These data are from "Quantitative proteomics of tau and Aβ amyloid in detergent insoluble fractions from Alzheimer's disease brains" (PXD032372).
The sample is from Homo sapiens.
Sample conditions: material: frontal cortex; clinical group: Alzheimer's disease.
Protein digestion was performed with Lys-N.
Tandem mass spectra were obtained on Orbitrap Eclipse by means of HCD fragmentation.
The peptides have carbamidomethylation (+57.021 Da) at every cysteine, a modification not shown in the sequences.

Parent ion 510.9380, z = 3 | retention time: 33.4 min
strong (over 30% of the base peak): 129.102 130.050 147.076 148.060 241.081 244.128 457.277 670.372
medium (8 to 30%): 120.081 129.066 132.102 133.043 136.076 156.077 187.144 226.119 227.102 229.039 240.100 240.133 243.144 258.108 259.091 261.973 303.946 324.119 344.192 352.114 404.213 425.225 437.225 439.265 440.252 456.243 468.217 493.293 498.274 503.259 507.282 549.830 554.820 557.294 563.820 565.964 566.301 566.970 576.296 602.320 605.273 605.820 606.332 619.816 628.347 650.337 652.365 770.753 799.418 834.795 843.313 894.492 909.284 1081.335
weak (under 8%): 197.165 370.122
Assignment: KNTLPTKETIEQE - 0.99
Modifications: none; Chemical formula: C65H111N17O25; Theoretical neutral mass: 1529.7937 Da; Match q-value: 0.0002; From protein: Thymosin beta-10 (TMSB10, P63313); Location: 26-38; Taxon: Homo sapiens; Neutral mass: 1529.792 Da
Peaks accounted for: {"148.060": "y1", "130.050": "y1-H2O", "457.277": "b4", "670.372": "internal PTKETI", "258.108": "y2-H2O", "259.091": "y2-NH3", "507.282": "b9 2+", "439.265": "b4-H2O", "628.347": "b11 2+", "226.119": "b2-NH3", "344.192": "b3", "894.492": "b8-H2O", "498.274": "b9-H2O 2+", "243.144": "b2", "557.294": "internal PTKET", "440.252": "b4-NH3", "456.243": "internal PTKE", "554.820": "b10-H2O 2+", "563.820": "b10 2+"}